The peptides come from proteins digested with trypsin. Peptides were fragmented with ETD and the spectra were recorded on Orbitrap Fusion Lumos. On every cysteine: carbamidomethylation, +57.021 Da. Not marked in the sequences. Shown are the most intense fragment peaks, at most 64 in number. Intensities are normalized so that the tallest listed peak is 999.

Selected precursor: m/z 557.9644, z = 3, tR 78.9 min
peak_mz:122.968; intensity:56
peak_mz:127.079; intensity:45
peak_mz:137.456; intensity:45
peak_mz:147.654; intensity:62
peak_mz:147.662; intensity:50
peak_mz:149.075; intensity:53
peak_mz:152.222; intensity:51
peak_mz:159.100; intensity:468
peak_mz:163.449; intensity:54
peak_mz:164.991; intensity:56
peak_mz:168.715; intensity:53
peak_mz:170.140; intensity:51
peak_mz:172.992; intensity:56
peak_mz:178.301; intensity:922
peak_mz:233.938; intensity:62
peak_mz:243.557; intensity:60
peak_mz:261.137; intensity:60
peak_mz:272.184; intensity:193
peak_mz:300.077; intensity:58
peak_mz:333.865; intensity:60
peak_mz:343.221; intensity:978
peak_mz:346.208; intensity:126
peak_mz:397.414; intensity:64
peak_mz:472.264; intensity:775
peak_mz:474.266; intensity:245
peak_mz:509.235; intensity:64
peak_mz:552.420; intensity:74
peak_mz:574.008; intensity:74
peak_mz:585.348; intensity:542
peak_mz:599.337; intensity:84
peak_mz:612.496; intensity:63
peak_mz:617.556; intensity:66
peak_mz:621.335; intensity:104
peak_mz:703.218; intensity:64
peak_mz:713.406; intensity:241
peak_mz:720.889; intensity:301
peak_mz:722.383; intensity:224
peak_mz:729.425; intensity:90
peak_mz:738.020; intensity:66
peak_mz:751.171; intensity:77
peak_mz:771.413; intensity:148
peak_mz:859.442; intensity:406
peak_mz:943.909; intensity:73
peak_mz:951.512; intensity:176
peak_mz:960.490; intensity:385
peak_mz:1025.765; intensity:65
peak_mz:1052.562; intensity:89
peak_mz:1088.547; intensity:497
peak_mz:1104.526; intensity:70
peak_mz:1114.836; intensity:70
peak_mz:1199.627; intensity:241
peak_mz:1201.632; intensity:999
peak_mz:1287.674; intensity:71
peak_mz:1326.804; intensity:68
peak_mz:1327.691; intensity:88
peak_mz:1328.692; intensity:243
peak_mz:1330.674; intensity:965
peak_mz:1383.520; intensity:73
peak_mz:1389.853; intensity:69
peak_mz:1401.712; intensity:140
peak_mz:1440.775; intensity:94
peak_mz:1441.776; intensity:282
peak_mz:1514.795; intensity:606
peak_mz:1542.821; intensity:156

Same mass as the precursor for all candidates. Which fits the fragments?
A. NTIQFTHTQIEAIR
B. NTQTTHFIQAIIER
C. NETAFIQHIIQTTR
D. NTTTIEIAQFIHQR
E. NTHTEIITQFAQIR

A (NTIQFTHTQIEAIR).

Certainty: near certain
Assigned peaks:
729.425 → y6
159.100 → z1
272.184 → z2
343.221 → z3
472.264 → z4
585.348 → z5
713.406 → z6
951.512 → z8
1052.562 → z9
1199.627 → z10
1327.691 → z11
1440.775 → z12
720.889 → z12(2+)
771.413 → z13(2+)
346.208 → c3
474.266 → c4
621.335 → c5
722.383 → c6
859.442 → c7
960.490 → c8
1088.547 → c9
1201.632 → c10
1330.674 → c11
1401.712 → c12
1514.795 → c13
1328.692 → z11+H
1441.776 → z12+H
1542.821 → z13+H